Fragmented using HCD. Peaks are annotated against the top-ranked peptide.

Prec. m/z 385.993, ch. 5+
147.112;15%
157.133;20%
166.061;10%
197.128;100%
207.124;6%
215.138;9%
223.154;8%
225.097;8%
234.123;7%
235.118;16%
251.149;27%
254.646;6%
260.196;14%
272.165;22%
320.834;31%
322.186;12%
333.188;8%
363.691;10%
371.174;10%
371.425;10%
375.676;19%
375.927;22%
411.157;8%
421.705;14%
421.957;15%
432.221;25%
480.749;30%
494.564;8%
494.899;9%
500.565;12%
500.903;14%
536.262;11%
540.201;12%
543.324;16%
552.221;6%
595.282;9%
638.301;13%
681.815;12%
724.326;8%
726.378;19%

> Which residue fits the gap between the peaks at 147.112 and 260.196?
The two peaks differ by 113.084; this matches leucine or isoleucine (L/I), residue mass 113.084.

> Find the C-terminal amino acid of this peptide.
Lysine (K).

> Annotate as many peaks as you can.
147.112: y1, 260.196: y2, 726.378: y6, 363.691: y6^2, 432.221: y7^2, 480.749: y8^2, 320.834: y8^3, 638.301: y11^2, 681.815: y12^2, 500.565: y13^3, 254.646: y4-18^2, 536.262: y9-18^2, 215.138: a2, 322.186: internal ALH, 500.903: y13^3 M+1

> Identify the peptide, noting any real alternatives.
{"EIALHSGEEPHAEEHLK": "almost certain"}

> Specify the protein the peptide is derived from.
Protein SON (SON, P18583), residues 1504 to 1520.

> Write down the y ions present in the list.
y1, y2, y6, y7, y8, y11, y12 and y13.

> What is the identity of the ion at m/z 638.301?
The peak at m/z 638.301 is assigned to y11^2, which represents the last 11 residues (GEEPHAEEHLK), charge 2+.